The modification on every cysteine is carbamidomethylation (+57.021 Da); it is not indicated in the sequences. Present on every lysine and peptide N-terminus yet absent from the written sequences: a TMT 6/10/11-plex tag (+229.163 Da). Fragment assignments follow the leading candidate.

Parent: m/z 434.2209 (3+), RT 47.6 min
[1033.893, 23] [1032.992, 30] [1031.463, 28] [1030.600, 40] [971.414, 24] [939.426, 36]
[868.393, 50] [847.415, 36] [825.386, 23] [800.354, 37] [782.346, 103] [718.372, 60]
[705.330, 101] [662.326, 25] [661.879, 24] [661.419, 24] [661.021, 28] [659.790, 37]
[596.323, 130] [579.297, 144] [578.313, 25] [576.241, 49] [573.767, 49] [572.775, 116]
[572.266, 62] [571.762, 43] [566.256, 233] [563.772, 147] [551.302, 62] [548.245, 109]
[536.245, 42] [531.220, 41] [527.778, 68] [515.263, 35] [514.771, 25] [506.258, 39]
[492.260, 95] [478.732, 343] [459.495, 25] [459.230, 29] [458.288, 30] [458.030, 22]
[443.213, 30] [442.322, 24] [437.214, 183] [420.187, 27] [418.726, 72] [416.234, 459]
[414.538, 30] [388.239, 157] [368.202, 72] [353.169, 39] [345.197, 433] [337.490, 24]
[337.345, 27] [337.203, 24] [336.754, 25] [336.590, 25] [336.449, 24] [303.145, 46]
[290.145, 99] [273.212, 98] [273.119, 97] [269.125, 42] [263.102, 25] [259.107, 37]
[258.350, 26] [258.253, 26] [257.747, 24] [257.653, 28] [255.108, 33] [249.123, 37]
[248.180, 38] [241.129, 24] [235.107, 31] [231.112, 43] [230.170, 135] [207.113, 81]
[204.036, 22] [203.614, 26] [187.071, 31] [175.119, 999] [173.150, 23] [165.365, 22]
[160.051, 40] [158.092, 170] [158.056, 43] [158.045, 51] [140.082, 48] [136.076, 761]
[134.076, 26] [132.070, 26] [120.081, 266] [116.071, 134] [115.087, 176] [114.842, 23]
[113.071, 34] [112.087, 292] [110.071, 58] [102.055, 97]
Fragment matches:
102.055 → immonium E
112.087 → immonium R-NH3
120.081 → immonium F
136.076 → immonium Y
158.092 → y1-NH3
175.119 → y1
207.113 → int. AY-CO
230.170 → intact tag
235.107 → int. AY
263.102 → int. FD
273.119 → y2-NH3
290.145 → y2
345.197 → b1
353.169 → y5-NH3++
368.202 → b4++
388.239 → a2
416.234 → b2
420.187 → y3-NH3
437.214 → y3
443.213 → y6++
478.732 → y7++
506.258 → b6++
548.245 → y4-H2O
551.302 → a3
563.772 → b7++
566.256 → y4
579.297 → b3
705.330 → y5-NH3
718.372 → b4-NH3
847.415 → b5-NH3
868.393 → y6-NH3
939.426 → y7-NH3
ID: DAYREFDR
Conf.: 99%
Not ruled out: -
Mods: only the fixed ones; Mass error: -0.1 ppm; Intensity explained: 67%; Order not fixed by the main ion series: none

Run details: The sample under study is from Mus musculus. Lysis in urea, Lys-C/trypsin digestion, TMT10plex labelling, pooled, basic pH reverse-phase fractionation into 18 fractions, nanoLC-MS/MS on Q Exactive Plus, data-dependent acquisition. Experimental condition: material: primary lung fibroblasts; tmt channels: control, hypoosmotic, hyperosmotic, low temperature, high temperature (duplicates) mixed in one run. The enzyme used for digestion was trypsin. MS/MS fragmentation: HCD.